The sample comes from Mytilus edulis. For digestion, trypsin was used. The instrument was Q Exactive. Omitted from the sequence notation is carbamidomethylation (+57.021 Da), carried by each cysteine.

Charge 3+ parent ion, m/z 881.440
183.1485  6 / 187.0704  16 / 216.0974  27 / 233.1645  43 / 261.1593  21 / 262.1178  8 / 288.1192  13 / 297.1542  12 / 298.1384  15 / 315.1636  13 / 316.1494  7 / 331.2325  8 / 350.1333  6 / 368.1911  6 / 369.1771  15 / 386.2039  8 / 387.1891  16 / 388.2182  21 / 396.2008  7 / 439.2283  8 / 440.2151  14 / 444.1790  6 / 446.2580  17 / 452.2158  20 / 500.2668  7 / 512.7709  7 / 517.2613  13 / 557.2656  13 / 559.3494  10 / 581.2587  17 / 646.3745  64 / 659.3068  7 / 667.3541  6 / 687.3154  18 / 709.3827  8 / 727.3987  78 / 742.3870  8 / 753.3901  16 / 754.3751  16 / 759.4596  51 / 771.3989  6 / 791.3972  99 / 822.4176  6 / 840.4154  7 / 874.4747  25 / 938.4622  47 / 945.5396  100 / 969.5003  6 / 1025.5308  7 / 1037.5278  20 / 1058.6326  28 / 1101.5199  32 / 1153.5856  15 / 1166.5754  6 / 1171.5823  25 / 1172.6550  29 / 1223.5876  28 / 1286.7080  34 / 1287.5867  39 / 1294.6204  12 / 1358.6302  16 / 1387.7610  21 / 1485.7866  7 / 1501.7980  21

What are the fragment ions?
{"b2": 216.0974, "TGE internal": 288.1192, "b3-H2O": 297.1542, "b3-NH3": 298.1384, "b3": 315.1636, "GEY internal": 350.1333, "b4-H2O": 368.1911, "b4-NH3": 369.1771, "b4": 386.2039, "y7-H2O++": 387.1891, "y4-CH4SO": 388.2182, "y7++": 396.2008, "b5-H2O": 439.2283, "b5-NH3": 440.2151, "y4": 452.2158, "y5-CH4SO": 517.2613, "y5": 581.2587, "y7-CH4SO": 727.3987, "b8-H2O": 753.3901, "b8-NH3": 754.3751, "b8": 771.3989, "y7": 791.3972, "y8": 938.4622, "b11-NH3": 1025.5308, "y9-CH4SO": 1037.5278, "y9": 1101.5199, "b12-H2O": 1153.5856, "y10-CH4SO": 1166.5754, "b12": 1171.5823, "y11-CH4SO": 1223.5876, "y11": 1287.5867, "y12-CH4SO": 1294.6204, "y12": 1358.6302}

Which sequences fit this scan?
* QSVAALNSLTGELAGEYFPLEGM[+15.9949]TK: 0.99
Apparently also in the isolation window: IFNTNNLWISLDAIK [z=2] - b2 261.1593, y3 331.2325, y4 446.2580, y6 646.3745, y7 759.4596, y8 945.5396, y11 1286.7080, y12 1387.7610, y13 1501.7980